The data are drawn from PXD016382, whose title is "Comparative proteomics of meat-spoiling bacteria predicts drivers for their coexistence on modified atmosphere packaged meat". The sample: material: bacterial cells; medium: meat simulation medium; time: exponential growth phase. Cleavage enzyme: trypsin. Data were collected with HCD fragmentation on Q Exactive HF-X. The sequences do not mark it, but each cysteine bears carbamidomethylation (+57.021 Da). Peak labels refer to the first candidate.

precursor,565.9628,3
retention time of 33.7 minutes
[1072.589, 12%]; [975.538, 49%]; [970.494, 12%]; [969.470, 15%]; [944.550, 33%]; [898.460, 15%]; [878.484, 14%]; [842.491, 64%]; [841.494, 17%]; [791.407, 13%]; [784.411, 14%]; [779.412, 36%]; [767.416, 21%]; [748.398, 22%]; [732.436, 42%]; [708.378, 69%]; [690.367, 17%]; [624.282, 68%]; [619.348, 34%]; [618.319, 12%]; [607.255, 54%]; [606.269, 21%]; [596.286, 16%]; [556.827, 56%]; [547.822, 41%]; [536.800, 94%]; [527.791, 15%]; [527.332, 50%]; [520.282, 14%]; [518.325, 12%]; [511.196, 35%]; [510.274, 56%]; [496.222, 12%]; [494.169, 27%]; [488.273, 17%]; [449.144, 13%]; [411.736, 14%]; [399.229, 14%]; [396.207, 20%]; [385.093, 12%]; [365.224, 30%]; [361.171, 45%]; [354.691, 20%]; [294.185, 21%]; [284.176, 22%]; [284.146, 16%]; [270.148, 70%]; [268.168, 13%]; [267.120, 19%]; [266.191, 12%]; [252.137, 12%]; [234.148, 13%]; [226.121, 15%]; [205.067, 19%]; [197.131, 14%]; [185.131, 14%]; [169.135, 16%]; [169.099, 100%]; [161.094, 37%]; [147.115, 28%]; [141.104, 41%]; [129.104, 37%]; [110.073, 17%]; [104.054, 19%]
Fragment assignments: 110.07 imm(H) | 129.10 y1-H2O+ | 147.12 y1+ | 252.14 int. APT-H2O | 268.17 int. PVA | 270.15 int. APT | 284.18 y2+ | 294.19 int. PPV | 354.69 y6++ | 365.22 int. PPVA | 488.27 y9++ | 494.17 b5-NH3+ | 510.27 y4+ | 511.20 b5+ | 527.79 y10-H2O++ | 536.80 y10++ | 596.29 a6+ | 606.27 b6-H2O+ | 607.26 b6-NH3+ | 624.28 b6+ | 690.37 y6-H2O+ | 708.38 y6+ | 779.41 y7+ | 784.41 y15-NH3++ | 878.48 y8+ | 970.49 b10-H2O+ | 975.54 y9+ | 1072.59 y10+
Candidate: (-17.03)-QNNGNIPPVAPTPEHK
Est. probability: 0.99
PTMs: cyclisation to pyroglutamate on the N-terminus
Chemical formula: C74H114N22O24
Error: +17.0 ppm
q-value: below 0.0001
Precursor neutral mass: 1694.867 Da
Order not shown by the fragments: Q1-N5, P11-T12, P13-E14